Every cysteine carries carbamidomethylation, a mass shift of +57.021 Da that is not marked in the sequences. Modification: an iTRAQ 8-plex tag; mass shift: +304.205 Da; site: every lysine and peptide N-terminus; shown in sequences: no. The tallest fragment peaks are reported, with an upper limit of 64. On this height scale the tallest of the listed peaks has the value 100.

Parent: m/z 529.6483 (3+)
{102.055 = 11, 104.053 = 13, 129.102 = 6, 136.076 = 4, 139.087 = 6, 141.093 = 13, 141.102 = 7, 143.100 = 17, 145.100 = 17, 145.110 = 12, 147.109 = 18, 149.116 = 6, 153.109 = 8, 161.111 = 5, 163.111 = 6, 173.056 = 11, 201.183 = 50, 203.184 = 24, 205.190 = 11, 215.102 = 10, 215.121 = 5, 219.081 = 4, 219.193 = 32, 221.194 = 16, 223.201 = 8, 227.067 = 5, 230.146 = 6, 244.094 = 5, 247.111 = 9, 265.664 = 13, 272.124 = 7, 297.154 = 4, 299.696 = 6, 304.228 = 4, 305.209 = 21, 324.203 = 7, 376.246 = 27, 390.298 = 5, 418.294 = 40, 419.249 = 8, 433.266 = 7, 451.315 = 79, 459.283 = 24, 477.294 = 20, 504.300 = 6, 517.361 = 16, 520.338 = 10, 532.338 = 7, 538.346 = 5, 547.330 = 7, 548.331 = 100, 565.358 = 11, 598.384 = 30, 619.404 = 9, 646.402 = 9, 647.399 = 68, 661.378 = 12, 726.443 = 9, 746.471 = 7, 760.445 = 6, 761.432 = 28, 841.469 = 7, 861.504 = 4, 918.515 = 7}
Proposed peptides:
1. ATAVVDGAFK (99%)
Elemental formula: C58[13C]14H119N17[15N]2O20
Calculated mass: 1585.9289 Da
Matched intensity: 47%
Precursor neutral mass: 1585.923 Da
Residues whose order the peaks leave open: none
Peak identities: internal DG = 173.06; internal VD = 215.10; internal DGA = 244.09; internal VDG = 272.12; y2++ = 299.70; tag ion = 305.21; b1 = 376.25; y1 = 451.32; b2-H2O = 459.28; b2 = 477.29; a3 = 520.34; b3 = 548.33; y2 = 598.38; a4 = 619.40; b4 = 647.40; y4 = 726.44; b5 = 746.47; y5 = 841.47; b7 = 918.52

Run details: Sample source (organism): Homo sapiens. Conditions of this sample: material: uterosacral ligament connective tissue. For digestion, trypsin was used. The measurements were made on Q Exactive.